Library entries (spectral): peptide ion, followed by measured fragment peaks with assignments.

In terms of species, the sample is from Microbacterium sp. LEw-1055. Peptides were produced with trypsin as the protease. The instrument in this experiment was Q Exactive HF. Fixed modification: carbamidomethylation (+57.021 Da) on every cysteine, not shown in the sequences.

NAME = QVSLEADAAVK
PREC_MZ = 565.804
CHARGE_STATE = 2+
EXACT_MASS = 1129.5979
# Product m/z	intensity	Ion
84.045	0.234	immonium E-H2O
84.081	0.102	immonium K-NH3
86.097	1.000	immonium L/I
101.071	0.220	a1+
110.072	0.062
129.102	0.118	y1-H2O+
130.086	0.071	y1-NH3+
143.118	0.068
147.113	0.180	y1+
171.149	0.061
173.129	0.255	int. SL-CO
175.118	0.086
182.128	0.330
183.113	0.455	int. SL-H2O
185.165	0.475
200.139	0.396	a2+
201.124	0.058	int. SL
210.123	0.102	b2-H2O+
214.094	0.082
228.132	0.061	b2+
246.180	0.070	y2+
258.108	0.063	int. ADA
388.253	0.074	y4+
674.382	0.544
703.357	0.190	y7+
903.471	0.091	y9+
//
Reliability: 99%

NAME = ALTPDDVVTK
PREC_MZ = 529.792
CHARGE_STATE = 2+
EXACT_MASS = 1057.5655
# Product m/z	intensity	Ion
74.061	0.176	immonium T
84.045	0.063
84.081	0.140	immonium K-NH3
86.097	1.000	immonium L/I
122.281	0.038
129.103	0.169	y1-H2O+
130.087	0.081	y1-NH3+
147.113	0.075	y1+
153.103	0.041
157.133	0.697	a2+
171.149	0.307	int. VV-CO
175.120	0.049
185.129	0.469	b2+
199.144	0.076	int. VV
213.082	0.226
215.139	0.060	int. LT
248.161	0.170	y2+
328.112	0.131	int. PDD
347.230	0.062	y3+
427.180	0.141	int. PDDV
446.295	0.052	y4+
561.320	0.050	y5+
676.351	0.058	y6+
773.399	0.080	y7+
860.445	0.129
//
Reliability: 99%

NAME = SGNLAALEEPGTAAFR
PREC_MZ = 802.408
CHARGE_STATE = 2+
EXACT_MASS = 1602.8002
# Product m/z	intensity	Ion
120.081	0.132	immonium F
129.103	0.113
145.061	0.141	b2+
175.119	0.541	y1+
213.235	0.368
259.103	0.550	b3+
398.202	0.175	int. PGTAA
443.222	0.178	b5+
719.382	1.000	y7+
848.421	0.365	y8+
977.468	0.469	y9+
1090.548	0.396	y10+
1161.582	0.604	y11+
1232.624	0.188	y12+
//
Reliability: 99%

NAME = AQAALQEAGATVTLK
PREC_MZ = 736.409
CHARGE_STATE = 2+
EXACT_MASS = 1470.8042
# Product m/z	intensity	Ion
110.072	0.057
147.112	0.052	y1+
166.049	0.096
183.076	0.227	b2-NH3+
200.103	1.000	b2+
239.114	0.209
254.113	0.066	b3-NH3+
256.166	0.064	int. AAL
260.197	0.061	y2+
271.140	0.732	b3+
299.135	0.058
325.152	0.058	b4-NH3+
339.202	0.079
342.178	0.227	b4+
361.245	0.106	y3+
425.181	0.062
520.288	0.051
689.416	0.210	y7+
760.450	0.101	y8+
889.499	0.213	y9+
1000.532	0.106	y10-NH3+
1017.546	0.095	y10+
1047.517	0.064
1051.713	0.056
1130.630	0.096	y11+
//
Reliability: 99%